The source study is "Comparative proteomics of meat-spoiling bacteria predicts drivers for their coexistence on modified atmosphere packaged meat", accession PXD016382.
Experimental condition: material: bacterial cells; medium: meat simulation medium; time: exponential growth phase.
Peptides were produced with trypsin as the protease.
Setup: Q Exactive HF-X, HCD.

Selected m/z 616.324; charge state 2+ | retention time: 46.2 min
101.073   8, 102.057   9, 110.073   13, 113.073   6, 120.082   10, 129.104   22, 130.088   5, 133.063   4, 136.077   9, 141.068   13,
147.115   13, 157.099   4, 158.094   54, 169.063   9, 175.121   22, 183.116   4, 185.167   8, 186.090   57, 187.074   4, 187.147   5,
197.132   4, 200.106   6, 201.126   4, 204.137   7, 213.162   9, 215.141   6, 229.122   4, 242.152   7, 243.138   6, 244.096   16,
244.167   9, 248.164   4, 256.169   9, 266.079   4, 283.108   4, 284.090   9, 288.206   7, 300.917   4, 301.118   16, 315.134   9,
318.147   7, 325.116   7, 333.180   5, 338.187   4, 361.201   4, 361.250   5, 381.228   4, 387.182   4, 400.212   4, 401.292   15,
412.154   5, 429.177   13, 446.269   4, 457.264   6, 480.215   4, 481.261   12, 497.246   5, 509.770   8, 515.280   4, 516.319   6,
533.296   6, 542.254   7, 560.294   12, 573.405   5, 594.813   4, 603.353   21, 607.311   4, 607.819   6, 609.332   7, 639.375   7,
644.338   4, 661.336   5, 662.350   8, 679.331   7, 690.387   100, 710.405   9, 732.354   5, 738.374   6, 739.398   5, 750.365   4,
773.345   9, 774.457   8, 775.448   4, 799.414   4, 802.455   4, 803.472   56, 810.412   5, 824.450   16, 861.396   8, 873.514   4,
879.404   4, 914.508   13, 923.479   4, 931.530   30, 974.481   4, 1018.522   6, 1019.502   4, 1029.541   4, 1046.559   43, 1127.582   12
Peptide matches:
1. NADQLSSDLLR: very high, 99%
Chemical formula: C50H86N16O20; Explained intensity: 53%; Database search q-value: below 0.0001; Order not shown by the fragments: N1-A2
Fragment matches:
y1+ 175.121
y2+ 288.206
y3+ 401.292
y4+ 516.319
y5+ 603.353
y6+ 690.387
y7+ 803.472
y8+ 931.530
y9+ 1046.559
b2+ 186.090
b3+ 301.118
b4+ 429.177
y8-NH3+ 914.508
y8-H2O++ 457.264
y9-NH3+ 1029.541
b2-NH3+ 169.063
b3-H2O+ 283.108
b3-NH3+ 284.090
b4-NH3+ 412.154
a2+ 158.094
int. LS-H2O 183.116
int. AD 187.074
int. LS 201.126
int. DL 229.122
int. QL 242.152
int. DQ 244.096
int. ADQ 315.134
immonium Q 101.073